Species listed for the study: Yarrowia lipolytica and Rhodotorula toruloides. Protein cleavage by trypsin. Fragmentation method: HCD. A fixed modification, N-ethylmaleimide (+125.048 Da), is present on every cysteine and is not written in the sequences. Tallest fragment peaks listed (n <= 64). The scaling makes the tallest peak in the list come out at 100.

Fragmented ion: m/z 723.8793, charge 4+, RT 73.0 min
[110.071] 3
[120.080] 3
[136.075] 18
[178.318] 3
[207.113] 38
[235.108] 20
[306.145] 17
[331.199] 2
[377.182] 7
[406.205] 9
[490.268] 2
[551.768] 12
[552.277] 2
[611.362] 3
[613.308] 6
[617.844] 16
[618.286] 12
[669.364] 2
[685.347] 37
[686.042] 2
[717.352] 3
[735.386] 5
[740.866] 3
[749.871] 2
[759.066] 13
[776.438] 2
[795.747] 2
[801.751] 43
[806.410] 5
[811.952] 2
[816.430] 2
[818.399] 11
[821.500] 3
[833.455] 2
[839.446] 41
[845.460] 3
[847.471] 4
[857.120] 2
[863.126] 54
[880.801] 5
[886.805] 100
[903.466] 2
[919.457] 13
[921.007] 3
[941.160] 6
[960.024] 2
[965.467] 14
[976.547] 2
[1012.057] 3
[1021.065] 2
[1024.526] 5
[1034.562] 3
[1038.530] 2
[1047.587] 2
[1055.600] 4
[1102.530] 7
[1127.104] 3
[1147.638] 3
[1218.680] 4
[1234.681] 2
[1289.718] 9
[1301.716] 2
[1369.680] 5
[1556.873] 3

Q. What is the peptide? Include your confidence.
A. AYAAIQARPLPEIEPGIHFTVPDGSSR - confident, 99%

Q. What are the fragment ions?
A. 110.071 -> imm H, 120.080 -> imm F, 136.075 -> imm Y, 207.113 -> a2, 235.108 -> b2, 306.145 -> b3, 377.182 -> b4, 406.205 -> y4, 490.268 -> b5, 551.768 -> y10++, 613.308 -> y17+++, 618.286 -> y6, 685.347 -> y13++, 717.352 -> y7, 735.386 -> y20+++, 740.866 -> y14-H2O++, 749.871 -> y14++, 801.751 -> y22+++, 806.410 -> y15++, 818.399 -> y8, 839.446 -> b16++, 845.460 -> b8, 863.126 -> y24+++, 886.805 -> y25+++, 919.457 -> y17++, 941.160 -> y26+++, 965.467 -> y9, 1024.526 -> y19++, 1055.600 -> b10, 1102.530 -> y10, 1369.680 -> y13

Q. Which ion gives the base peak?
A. m/z 886.805: y25+++, the last 25 residues (AAIQARPLPEIEPGIHFTVPDGSSR), charge 3+.